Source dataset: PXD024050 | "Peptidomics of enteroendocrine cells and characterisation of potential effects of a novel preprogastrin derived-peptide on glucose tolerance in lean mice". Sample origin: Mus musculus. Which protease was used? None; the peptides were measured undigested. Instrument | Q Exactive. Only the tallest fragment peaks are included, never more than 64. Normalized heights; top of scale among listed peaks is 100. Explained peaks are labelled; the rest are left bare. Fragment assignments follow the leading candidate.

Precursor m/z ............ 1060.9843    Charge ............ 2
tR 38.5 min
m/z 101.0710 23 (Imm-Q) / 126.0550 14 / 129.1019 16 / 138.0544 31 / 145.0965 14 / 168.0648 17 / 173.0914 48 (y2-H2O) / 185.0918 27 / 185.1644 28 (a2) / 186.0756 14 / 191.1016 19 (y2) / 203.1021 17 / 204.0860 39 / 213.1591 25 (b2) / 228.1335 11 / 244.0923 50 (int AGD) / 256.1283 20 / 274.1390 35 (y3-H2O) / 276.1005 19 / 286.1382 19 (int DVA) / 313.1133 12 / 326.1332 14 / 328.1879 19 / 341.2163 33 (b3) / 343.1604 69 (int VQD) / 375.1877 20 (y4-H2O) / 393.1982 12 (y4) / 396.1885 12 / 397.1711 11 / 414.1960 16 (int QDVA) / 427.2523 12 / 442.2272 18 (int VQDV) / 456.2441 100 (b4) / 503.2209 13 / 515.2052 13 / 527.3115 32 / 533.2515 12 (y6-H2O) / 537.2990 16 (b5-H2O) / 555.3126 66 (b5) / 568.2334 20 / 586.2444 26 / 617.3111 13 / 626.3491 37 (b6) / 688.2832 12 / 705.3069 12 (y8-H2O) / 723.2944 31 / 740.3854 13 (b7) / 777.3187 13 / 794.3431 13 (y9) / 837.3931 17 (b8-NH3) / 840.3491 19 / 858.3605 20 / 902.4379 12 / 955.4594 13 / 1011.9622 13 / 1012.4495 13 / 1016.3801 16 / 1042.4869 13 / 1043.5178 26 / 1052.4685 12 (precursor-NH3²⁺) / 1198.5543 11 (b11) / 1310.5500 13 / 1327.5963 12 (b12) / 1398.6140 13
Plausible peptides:
1) LVQDVANNTNEEAGDGTTTAT (confident)
Mods: none | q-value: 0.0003 | Protein: 60 kDa heat shock protein, mitochondrial (Hspd1, P63038) | Taxon: Mus musculus | Measured neutral mass: 2119.954 Da | Residues whose order the peaks leave open: L1-V2, N8-E11, A13-T17, A20-T21